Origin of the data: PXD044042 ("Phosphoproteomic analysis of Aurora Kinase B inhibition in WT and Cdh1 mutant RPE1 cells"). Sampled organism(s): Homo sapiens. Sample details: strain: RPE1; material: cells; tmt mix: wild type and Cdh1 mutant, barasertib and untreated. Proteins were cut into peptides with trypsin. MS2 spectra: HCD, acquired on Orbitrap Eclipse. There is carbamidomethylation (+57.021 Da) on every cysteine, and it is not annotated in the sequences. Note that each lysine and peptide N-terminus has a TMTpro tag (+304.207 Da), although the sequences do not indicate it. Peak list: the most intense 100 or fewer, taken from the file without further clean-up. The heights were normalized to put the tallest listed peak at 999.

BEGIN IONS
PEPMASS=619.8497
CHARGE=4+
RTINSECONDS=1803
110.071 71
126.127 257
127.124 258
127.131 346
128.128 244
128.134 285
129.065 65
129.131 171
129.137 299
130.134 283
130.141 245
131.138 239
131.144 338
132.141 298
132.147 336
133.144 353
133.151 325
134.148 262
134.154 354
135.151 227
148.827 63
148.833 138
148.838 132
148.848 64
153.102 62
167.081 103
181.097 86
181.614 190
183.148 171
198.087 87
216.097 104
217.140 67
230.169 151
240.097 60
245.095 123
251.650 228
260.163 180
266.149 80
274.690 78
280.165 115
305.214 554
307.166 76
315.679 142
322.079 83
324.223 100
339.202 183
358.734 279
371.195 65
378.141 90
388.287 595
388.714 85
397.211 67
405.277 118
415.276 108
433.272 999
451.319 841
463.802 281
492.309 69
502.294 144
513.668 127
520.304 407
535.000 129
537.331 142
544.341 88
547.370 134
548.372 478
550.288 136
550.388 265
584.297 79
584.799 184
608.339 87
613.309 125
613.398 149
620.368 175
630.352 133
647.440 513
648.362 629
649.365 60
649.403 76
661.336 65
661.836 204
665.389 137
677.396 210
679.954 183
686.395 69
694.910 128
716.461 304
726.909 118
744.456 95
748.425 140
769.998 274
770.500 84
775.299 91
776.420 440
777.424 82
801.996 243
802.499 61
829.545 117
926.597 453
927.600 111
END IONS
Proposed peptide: QSQQPM(ox)KPIS(ph)PVK (confidence 0.99)
Modifications: oxidation on M6 and phosphorylation on S10
Bond coverage: 8 of 12
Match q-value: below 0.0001
Protein's organism: Homo sapiens
Neutral mass: 2475.370 Da
Order not fixed by the main ion series: P5-K7, P8-S10
Fragment assignments: 126.127 [reporter], 127.124 [reporter], 127.131 [reporter], 128.128 [reporter], 128.134 [reporter], 129.131 [reporter], 129.137 [reporter], 130.134 [reporter], 130.141 [reporter], 131.138 [reporter], 131.144 [reporter], 132.141 [reporter], 132.147 [reporter], 133.144 [reporter], 133.151 [reporter], 134.148 [reporter], 134.154 [reporter], 135.151 [reporter], 198.087 [internal SQ-H2O], 216.097 [internal SQ], 245.095 [internal PM(ox)], 305.214 [tag ion], 324.223 [y3++], 358.734 [y4-H3PO4++], 378.141 [internal PIS(ph)], 405.277 [a1], 415.276 [y5-H3PO4++], 433.272 [b1], 451.319 [y1], 463.802 [y6-H3PO4++], 492.309 [a2], 502.294 [b2-H2O], 520.304 [b2], 550.388 [y2], 630.352 [b3-H2O], 647.440 [y3], 648.362 [b3], 649.365 [b3 isotope], 677.396 [internal PM(ox)K], 679.954 [y7-H3PO4++], 716.461 [y4-H3PO4], 726.909 [b7++], 748.425 [a4], 776.420 [b4], 777.424 [b4 isotope], 801.996 [y9-H3PO4++], 802.499 [y9-H3PO4++ isotope], 829.545 [y5-H3PO4], 926.597 [y6-H3PO4], 927.600 [y6-H3PO4 isotope]